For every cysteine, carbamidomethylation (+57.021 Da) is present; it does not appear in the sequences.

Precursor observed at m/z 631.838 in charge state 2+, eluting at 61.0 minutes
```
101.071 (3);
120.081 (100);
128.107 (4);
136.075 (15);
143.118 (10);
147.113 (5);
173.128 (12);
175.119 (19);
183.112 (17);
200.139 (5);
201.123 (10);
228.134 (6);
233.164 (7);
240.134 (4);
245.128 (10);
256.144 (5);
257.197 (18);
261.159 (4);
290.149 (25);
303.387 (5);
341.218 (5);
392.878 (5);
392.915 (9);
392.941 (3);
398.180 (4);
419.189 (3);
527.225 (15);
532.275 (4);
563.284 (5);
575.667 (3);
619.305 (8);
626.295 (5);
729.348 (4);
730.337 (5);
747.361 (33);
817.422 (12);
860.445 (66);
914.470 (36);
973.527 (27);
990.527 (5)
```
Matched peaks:
y1 +R	175.12
y3 +ED	419.19
y4 +I	532.28
y5 +S	619.31
y6 +Q	747.36
y7 +L	860.45
b3 +AAF	290.15
b9	973.53
y6-18	729.35
y6-17	730.34
int(SI-28)	173.13
int(SI-18)	183.11
int(SI)	201.12
int(FL-28)	233.16
int(FL)	261.16
imm(Q)	101.07
imm(F)	120.08
Sequence: AAFLLQSIEDR (prob. 0.99)
Formula: C56H91N15O18
Bonds covered: 8 of 10
Measured neutral mass: 1261.661 Da
Residues the ladder does not order: A1-F3

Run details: The sample was sourced from Schistosoma mansoni. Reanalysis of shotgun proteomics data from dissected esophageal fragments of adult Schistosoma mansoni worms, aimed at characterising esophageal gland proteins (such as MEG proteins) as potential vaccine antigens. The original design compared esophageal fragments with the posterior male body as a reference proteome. Sample conditions: material: esophageal fragment of adult worm; time: adult, 45 days after mouse infection. Digestion: trypsin. Mass spectrometer used: Q Exactive HF.